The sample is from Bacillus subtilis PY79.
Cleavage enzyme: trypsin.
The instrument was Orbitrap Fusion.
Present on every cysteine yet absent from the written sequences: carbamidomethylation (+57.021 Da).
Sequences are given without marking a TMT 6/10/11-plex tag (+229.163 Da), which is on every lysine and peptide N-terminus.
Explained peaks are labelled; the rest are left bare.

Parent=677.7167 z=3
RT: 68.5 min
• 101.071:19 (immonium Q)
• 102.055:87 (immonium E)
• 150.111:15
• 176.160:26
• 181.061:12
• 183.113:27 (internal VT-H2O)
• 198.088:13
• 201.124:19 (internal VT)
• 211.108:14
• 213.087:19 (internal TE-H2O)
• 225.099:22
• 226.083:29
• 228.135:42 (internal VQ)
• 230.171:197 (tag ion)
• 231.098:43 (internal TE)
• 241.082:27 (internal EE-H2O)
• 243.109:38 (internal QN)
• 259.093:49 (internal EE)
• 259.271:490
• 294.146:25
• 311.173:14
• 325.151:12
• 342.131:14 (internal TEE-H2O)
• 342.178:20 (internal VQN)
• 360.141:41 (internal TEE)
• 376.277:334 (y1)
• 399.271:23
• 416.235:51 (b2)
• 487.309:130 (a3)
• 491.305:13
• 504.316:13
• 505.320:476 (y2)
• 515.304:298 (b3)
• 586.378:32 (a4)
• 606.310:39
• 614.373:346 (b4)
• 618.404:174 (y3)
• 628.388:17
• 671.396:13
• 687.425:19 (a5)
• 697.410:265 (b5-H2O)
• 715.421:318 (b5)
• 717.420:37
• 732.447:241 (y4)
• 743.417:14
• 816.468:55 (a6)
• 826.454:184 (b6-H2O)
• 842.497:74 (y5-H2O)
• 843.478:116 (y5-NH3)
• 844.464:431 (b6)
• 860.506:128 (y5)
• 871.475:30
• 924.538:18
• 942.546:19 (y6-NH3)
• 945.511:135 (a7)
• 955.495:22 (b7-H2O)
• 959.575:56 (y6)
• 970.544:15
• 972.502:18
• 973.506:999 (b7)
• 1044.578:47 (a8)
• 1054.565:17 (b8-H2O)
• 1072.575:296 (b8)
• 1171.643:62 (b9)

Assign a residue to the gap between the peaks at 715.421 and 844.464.
Measured gap 129.043 versus residue mass 129.043: a match to glutamate (E).

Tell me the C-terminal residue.
Lysine, i.e. K.

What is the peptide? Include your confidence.
EGVVTEEVVQNIEK
Estimated confidence: 99%

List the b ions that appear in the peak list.
b2, b3, b4, b5, b6, b7, b8 and b9.

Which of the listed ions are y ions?
y1, y2, y3, y4, y5 and y6.